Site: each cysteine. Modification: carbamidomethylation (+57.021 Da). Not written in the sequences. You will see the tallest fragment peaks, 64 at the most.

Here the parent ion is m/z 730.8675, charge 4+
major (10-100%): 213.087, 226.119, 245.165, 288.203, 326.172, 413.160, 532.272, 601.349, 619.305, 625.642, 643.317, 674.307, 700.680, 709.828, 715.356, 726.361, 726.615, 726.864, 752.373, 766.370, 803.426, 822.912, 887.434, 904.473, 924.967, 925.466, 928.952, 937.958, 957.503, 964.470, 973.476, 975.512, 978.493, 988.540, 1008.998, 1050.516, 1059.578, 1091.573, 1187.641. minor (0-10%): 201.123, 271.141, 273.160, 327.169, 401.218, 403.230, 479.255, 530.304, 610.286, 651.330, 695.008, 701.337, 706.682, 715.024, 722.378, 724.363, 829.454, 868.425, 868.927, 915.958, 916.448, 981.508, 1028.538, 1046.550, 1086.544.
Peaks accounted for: internal-SL 201.123 | y2 288.203 | y3 403.230 | b4 413.160 | y9-H2O(2+) 479.255 | y4 532.272 | b12(2+) 610.286 | y5 619.305 | b19(3+) 625.642 | b14(2+) 674.307 | b22(3+) 706.682 | b15(2+) 709.828 | y6-NH3 715.356 | precursor-H2O(4+) 726.361 | precursor-NH3(4+) 726.615 | precursor-NH3(4+) 13C 726.864 | b16(2+) 766.370 | y7 803.426 | b17(2+) 822.912 | b18(2+) 887.434 | y8 904.473 | b19-H2O(2+) 928.952 | b19(2+) 937.958 | y9-H2O 957.503 | b20-H2O(2+) 964.470 | b20(2+) 973.476 | y9 975.512 | b21(2+) 1008.998 | y10-H2O 1028.538 | y10 1046.550 | b22-H2O(2+) 1050.516
Assignment: MGSHPSLATAEHGAALLETAATALSEDLR
How sure: 99%
Modifications: none; Calculated monoisotopic mass: 2919.4396 Da; Measured neutral mass: 2919.441 Da

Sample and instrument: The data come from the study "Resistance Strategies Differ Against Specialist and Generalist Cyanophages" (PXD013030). Peptides were produced with trypsin as the protease. These are HCD spectra acquired on Q Exactive.